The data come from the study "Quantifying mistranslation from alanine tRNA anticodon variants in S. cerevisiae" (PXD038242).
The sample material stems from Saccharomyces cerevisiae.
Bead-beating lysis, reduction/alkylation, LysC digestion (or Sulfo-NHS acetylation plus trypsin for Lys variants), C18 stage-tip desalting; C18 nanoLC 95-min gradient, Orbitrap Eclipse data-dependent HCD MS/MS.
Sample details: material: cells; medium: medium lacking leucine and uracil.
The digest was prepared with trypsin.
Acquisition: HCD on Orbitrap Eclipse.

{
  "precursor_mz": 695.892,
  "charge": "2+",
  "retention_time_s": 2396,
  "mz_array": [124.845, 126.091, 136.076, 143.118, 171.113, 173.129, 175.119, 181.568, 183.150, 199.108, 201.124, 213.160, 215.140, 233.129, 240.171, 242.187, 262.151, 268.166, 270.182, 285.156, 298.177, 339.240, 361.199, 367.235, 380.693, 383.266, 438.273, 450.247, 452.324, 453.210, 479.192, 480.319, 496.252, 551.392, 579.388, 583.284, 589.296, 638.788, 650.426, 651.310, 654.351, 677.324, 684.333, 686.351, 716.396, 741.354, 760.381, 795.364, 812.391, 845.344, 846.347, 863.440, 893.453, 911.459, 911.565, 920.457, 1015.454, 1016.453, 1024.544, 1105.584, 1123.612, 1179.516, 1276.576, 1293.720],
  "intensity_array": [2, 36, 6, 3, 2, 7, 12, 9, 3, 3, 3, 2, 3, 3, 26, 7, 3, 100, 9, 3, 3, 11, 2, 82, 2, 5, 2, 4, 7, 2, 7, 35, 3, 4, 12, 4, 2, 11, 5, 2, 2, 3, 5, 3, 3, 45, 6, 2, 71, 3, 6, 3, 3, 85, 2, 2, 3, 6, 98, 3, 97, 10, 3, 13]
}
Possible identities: {"PK[Acetyl]VIVAGTSAYSR": "near certain"}
Modifications: acetylation on K2
Monoisotopic mass: 1389.7616 Da
Cleavages seen: 11 of 12
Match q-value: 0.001
From protein: Serine hydroxymethyltransferase, mitochondrial (SHM1, P37292)
Species: Saccharomyces cerevisiae
Order not shown by the fragments: A10-Y11
Ion assignments:
- 175.119: y(1)
- 262.151: y(2)
- 496.252: y(4)
- 583.284: y(5)
- 684.333: y(6)
- 741.354: y(7)
- 812.391: y(8)
- 911.459: y(9)
- 1024.544: y(10)
- 1123.612: y(11)
- 1293.720: y(12)
- 268.166: b(2)
- 367.235: b(3)
- 480.319: b(4)
- 579.388: b(5)
- 650.426: b(6)
- 795.364: y(8)-NH3
- 893.453: y(9)-H2O
- 240.171: a(2)
- 339.240: a(3)
- 452.324: a(4)
- 551.392: a(5)
- 171.113: int. VA
- 213.160: int. VI
- 242.187: int. K[Acetyl]V-CO
- 270.182: int. K[Acetyl]V
- 383.266: int. K[Acetyl]VI
- 126.091: Imm-K(ac)-NH3
- 136.076: Imm-Y
- 143.118: Imm-K(ac)